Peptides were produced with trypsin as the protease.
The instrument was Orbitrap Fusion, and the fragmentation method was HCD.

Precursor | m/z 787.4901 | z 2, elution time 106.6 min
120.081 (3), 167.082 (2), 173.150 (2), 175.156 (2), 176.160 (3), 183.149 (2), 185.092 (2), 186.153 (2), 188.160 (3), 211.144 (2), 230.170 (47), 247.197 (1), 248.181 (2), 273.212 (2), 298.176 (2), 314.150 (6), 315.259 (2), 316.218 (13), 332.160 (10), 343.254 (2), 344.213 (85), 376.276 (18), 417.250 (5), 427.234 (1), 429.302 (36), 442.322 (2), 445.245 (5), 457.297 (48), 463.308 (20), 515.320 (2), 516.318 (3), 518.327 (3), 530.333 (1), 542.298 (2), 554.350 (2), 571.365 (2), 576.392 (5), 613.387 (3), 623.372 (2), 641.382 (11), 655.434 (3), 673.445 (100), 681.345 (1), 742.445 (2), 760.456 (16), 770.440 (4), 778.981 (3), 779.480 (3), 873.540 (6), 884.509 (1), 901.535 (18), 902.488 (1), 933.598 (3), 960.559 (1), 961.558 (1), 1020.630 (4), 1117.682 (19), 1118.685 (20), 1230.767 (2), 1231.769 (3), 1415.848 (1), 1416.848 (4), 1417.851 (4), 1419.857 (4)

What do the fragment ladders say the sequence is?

A neutral mass of 1572.966 Da follows from the precursor at m/z 787.4901 with charge 2+.

From a start of water plus a proton (19.018), the y ions read from the C-terminal end:
y1 376.276: +357.258 = K(+229.16)
y2 463.308: +87.032 = S
y3 576.392: +113.084 = L/I
y4 673.445: +97.053 = P
y6 933.598: +260.153 = tentatively F + L/I, order unknown
y7 1020.630: +87.032 = S
y8 1117.682: +97.052 = P
y9 1230.767: +113.085 = L/I
Step from the last y ion to MH+: 343.21 = N with the terminal +229.16

b ladder from the N-terminus, baseline proton = 1.007:
b1 344.213: +343.206 = N with the terminal +229.16
b2 457.297: +113.084 = L/I
b3 554.350: +97.053 = P
b4 641.382: +87.032 = S
b6 901.535: +260.153 = tentatively F + L/I, order unknown

These steps get as far as (tmt)-NLPS{260.153}PLSK(tmt), leaving the gaps open. Mass does not tell L from I, so L stands for either.

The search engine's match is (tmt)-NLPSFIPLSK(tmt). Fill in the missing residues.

The gap of 260.153 is FI, calculated 260.152.
Peptide mass: 1572.965 Da (calculated).

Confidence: very strong
What each peak is: 673.445 = y4, 344.213 = b1, 457.297 = b2, 230.170 = whole tag, 429.302 = a2, 1118.685 = y8 isotope, 463.308 = y2, 1117.682 = y8, 901.535 = b6, 376.276 = y1, 316.218 = a1, 641.382 = b4, 332.160 = PSF internal, 314.150 = PSF-18 internal, 873.540 = a6, 576.392 = y3, 445.245 = LPSF internal, 770.440 = b5-18, 1020.630 = y7, 655.434 = y4-18, 779.480 = prec-17(2+) isotope, 933.598 = y6, 613.387 = a4, 120.081 = F immonium, 1231.769 = y9 isotope, 778.981 = prec-17(2+), 185.092 = PS internal, 554.350 = b3, 298.176 = LPS internal, 211.144 = LP internal, 623.372 = b4-18, 167.082 = PS-18 internal, 1230.767 = y9, 183.149 = LP-28 internal, 542.298 = PSFIP internal, 884.509 = b6-17